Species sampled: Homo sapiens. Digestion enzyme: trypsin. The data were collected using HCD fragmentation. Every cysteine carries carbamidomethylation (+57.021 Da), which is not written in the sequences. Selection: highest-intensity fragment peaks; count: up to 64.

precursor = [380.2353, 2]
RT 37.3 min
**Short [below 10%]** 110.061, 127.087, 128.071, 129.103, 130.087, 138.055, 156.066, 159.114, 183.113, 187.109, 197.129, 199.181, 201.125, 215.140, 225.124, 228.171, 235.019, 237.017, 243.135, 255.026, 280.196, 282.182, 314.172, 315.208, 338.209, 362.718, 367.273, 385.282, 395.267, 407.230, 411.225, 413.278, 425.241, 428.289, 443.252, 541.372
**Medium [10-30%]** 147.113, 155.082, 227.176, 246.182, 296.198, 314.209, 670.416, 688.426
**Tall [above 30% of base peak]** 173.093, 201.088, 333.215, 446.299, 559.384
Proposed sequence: AELLSVK
Estimated confidence: 90%
Not ruled out: AEILSVK 10%
Leucine and isoleucine cannot be told apart here.
Mass error: +2.9 ppm; Intensity explained: 87%; Bond coverage: 6 of 6; Neutral mass: 758.456 Da; Order not fixed by the main ion series: none
Peak identities under the best match:
m/z 147.113: y1
m/z 246.182: y2
m/z 333.215: y3
m/z 446.299: y4
m/z 559.384: y5
m/z 280.196: y5++
m/z 688.426: y6
m/z 201.088: b2
m/z 314.172: b3
m/z 129.103: y1-H2O
m/z 130.087: y1-NH3
m/z 228.171: y2-H2O
m/z 428.289: y4-H2O
m/z 215.140: y4-NH3++
m/z 541.372: y5-H2O
m/z 670.416: y6-H2O
m/z 173.093: a2
m/z 159.114: int(SV-CO)
m/z 183.113: int(LS-H2O)
m/z 187.109: int(SV)
m/z 199.181: int(LL-CO)
m/z 201.125: int(LS)
m/z 225.124: int(EL-H2O)
m/z 227.176: int(LL)
m/z 243.135: int(EL)
m/z 296.198: int(LLS-H2O)
m/z 314.209: int(LLS)
m/z 413.278: int(LLSV)
m/z 443.252: int(ELLS)